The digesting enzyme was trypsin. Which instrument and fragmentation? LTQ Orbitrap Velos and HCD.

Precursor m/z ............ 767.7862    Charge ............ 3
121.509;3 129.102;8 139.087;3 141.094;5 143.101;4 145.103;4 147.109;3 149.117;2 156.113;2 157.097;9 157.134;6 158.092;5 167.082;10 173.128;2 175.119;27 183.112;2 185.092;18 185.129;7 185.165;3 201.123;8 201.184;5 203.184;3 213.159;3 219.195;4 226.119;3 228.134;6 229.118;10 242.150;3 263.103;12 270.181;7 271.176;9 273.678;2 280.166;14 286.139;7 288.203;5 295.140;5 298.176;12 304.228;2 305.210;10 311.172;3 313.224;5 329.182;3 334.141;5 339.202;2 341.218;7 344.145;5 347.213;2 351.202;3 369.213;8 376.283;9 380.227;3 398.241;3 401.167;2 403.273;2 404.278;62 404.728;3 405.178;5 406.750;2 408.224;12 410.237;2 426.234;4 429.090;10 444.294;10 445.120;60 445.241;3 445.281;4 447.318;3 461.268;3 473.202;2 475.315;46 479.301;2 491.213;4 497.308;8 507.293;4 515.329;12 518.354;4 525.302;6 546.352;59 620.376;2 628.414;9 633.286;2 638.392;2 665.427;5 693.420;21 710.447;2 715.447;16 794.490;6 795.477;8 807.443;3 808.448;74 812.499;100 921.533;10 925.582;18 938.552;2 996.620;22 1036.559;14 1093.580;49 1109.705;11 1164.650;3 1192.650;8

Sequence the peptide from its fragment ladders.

Precursor m/z 767.7862, charge 3+, neutral mass 2300.337 Da.

The y series goes from the C-terminus, and its starting value is water plus a proton (19.018):
y1 175.119: +156.101 = R
y2 288.203: +113.084 = L/I
y(n) 444.294: +156.091 = tentatively R, or G + V, order unknown
y(n) 515.329: +71.035 = A
y(n) 628.414: +113.085 = L/I
y(n) 715.447: +87.033 = S
y(n) 812.499: +97.052 = P
y(n) 925.582: +113.083 = L/I
y(n) 996.620: +71.038 = A
y(n) 1109.705: +113.085 = L/I
The gap from the last y ion to the whole peptide (MH+) is 1191.64, which corresponds to a stretch that the mass alone does not identify

The b series goes from the N-terminus, and its starting value is a proton (1.007):
b1 404.278: +403.271 = V with the terminal +304.21
b2 475.315: +71.037 = A
b3 546.352: +71.037 = A
b4 693.420: +147.068 = F
b5 808.448: +115.028 = D
b6 921.533: +113.085 = L/I
b7 1036.559: +115.026 = D
b8 1093.580: +57.021 = G
b9 1192.650: +99.070 = V

That gives (itraq8)-VAAFDLDGVLALPSLA{156.091}LR; these steps do not settle the rest. Leu and Ile weigh the same, so both are written L.

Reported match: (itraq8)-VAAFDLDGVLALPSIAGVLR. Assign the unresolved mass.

Gap 156.091 -> GV (156.090)
Total: 2300.341 Da calculated, 2300.337 Da from the precursor.

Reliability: 99%
What each peak is:
y8: 812.499
b5: 808.448
b1: 404.278
b3: 546.352
b8: 1093.580
b2: 475.315
y1: 175.119
y10: 996.620
b4: 693.420
int PS: 185.092
y9: 925.582
y7: 715.447
b7: 1036.559
int LPS-18: 280.166
y5: 515.329
int LPS: 298.176
int FD: 263.103
y11: 1109.705
int DL: 229.118
int PS-18: 167.082
cleaved tag: 305.210
b6: 921.533
y4: 444.294
int GV: 157.097
a1: 376.283
y2-17: 271.176
y6: 628.414
b9: 1192.650
int SI: 201.123
int GV-28: 129.102
int ALPS: 369.213
y8-17: 795.477
int LA: 185.129
int GVLA: 341.218
int LDG: 286.139
int GVL: 270.181
y8-18: 794.490
int LA-28: 157.134
int AGV: 228.134
int PSIAGV: 525.302
int AFD: 334.141
y2: 288.203
a4: 665.427
y1-17: 158.092
int DLD: 344.145
int AAFD: 405.178
a3: 518.354
int FDLD: 491.213
int PSIAG: 426.234
a9: 1164.650
a2: 447.318
y8-17^2+: 398.241
int VL-28: 185.165
int VL: 213.159
int IAG: 242.150
int SIAG: 329.182
int SI-28: 173.128
int SI-18: 183.112
int DLDG: 401.167
y8^2+: 406.750